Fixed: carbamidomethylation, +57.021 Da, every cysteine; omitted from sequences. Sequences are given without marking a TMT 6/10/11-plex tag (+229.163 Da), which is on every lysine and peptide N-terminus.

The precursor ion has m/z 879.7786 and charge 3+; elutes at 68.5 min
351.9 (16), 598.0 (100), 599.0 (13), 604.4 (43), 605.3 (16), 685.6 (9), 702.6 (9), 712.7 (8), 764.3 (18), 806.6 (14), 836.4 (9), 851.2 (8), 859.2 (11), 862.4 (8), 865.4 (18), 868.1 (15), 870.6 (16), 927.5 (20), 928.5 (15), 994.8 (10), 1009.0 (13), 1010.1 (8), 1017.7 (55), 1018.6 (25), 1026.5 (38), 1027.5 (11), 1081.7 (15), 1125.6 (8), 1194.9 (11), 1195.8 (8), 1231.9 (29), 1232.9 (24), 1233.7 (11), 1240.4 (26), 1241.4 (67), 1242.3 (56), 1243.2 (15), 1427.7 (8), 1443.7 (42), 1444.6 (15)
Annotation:
mz,ion
702.6,y4
351.9,y4(2+)
994.8,y6
1081.7,y7
1194.9,y8
598.0,y8(2+)
712.7,y10(2+)
806.6,y12(2+)
1017.7,y15(2+)
1125.6,y17(2+)
604.4,b4
764.3,b5
927.5,b6
1026.5,b7
1443.7,b11
685.6,y4-NH3
605.3,b4 M+1
928.5,b6 M+1
1027.5,b7 M+1
1195.8,y8 M+1
1444.6,b11 M+1
Matches:
- GTTDCYVSTNDLSYEGLKR (99%)
Modified residues: only the fixed ones; Monoisotopic mass: 2636.3158 Da; Explained intensity: 56%; Bond coverage: 10 of 18; Precursor neutral mass: 2636.314 Da; Stretches of unproven order: G1-T2, T3-D4, S8-T9, N10-D11, Y14-E15, G16-R19

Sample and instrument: Organism of origin: Synechococcus elongatus PCC 7942 = FACHB-805. Sample conditions: strain: PCC 7942; time: dawn; extract: insoluble pellet fraction. The sample was digested using trypsin. Spectra were acquired by CID fragmentation; the instrument was Orbitrap Fusion Lumos. Fragment tolerance: 0.5 m/z.